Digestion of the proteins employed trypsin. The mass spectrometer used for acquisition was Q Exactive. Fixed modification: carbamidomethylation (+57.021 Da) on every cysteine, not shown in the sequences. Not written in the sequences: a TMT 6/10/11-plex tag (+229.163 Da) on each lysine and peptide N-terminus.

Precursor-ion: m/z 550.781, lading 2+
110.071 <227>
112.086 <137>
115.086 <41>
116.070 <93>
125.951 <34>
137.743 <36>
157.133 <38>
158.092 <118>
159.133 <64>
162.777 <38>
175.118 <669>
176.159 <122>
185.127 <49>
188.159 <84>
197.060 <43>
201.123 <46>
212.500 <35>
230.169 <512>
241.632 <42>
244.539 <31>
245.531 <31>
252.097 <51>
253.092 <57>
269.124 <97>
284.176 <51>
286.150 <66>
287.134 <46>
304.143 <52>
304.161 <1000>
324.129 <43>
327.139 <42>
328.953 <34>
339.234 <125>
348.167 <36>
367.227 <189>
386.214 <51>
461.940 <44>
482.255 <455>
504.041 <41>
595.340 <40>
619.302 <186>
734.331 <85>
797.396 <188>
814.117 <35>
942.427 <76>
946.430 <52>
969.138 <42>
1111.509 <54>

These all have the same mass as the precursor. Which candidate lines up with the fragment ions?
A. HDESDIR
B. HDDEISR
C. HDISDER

C
Series b and y, matched ions: 5 for A, 5 for B and 8 for C.

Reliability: almost certain, 98%
Peak annotations: y1 (175.118); y2 (304.161); y5 (619.302); y6 (734.331); b1 (367.227); b2 (482.255); b3 (595.340); b5 (797.396); y1-NH3 (158.092); y2-H2O (286.150); y2-NH3 (287.134); a1 (339.234); IS internal (201.123); imm(H) (110.071); imm(R-NH3) (112.086); whole tag (230.169)